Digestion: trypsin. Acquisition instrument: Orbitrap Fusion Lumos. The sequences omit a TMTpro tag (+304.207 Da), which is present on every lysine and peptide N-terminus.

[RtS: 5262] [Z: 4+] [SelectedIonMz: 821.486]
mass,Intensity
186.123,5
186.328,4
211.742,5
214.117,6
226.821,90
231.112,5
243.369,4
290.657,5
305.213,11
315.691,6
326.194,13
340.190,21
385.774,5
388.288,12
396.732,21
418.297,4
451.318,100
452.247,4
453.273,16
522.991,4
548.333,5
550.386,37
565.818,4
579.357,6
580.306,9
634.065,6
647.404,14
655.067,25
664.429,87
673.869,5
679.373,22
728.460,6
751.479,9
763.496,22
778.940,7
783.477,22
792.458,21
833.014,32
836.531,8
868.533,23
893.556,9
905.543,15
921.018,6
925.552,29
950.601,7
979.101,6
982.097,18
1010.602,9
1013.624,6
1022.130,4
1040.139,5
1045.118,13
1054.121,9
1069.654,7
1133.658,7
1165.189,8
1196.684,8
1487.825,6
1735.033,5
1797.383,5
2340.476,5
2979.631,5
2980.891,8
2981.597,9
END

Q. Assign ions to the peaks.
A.
- internal VN-CO, 186.123
- internal VN, 214.117
- whole tag, 305.213
- y1, 451.318
- b1, 452.247
- internal DK, 548.333
- y2, 550.386
- b2, 580.306
- y3-NH3, 647.404
- y3, 664.429
- b3, 679.373
- b4-CH4SO, 728.460
- y4, 763.496
- b8 2+, 783.477
- b4, 792.458
- b9 2+, 833.014
- b10 2+, 868.533
- b5, 905.543
- b11 2+, 925.552
- b12 2+, 982.097
- b13 2+, 1010.602
- b14-H2O 2+, 1045.118
- b14 2+, 1054.121
- b7-CH4SO, 1069.654
- b7, 1133.658
- b17 2+, 1196.684

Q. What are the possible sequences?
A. M[+15.9949]QVILLDKVANLGSLGDQVNVK (0.99)

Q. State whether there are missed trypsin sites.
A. Missed cleavage count: 1; located after K8.

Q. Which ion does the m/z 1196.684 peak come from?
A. That's b17 2+ at m/z 1196.684, in other words the first 17 residues (MQVILLDKVANLGSLGD), charge 2+.

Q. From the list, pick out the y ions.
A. y1, y2, y3 and y4.